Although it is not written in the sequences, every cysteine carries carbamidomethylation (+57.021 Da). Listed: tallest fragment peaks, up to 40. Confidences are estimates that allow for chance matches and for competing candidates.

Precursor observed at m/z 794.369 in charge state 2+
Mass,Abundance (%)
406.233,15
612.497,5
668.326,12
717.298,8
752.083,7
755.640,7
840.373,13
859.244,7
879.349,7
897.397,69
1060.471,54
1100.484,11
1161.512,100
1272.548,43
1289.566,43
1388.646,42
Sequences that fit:
1. AQVQTYGGDFDSATK (99%)
Matched intensity: 88%
Bonds covered: 8 of 14
Order taken from the database: A1-Q2, G8-D9, F10-D11, S12-K15
Peaks accounted for: [(406.23, "y4"), (668.33, "y6"), (840.37, "y8"), (897.40, "y9"), (1060.47, "y10"), (1161.51, "y11"), (1272.55, "y12-NH3"), (1289.57, "y12"), (1388.65, "y13")]

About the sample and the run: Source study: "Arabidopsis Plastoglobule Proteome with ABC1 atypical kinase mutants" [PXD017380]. The sample originates from Arabidopsis thaliana. Sample details: strain: Col-0; time: 2.5 weeks growth; medium: soil, 16 hour photoperiod. Proteolysis: trypsin. The peptides were measured on Q Exactive.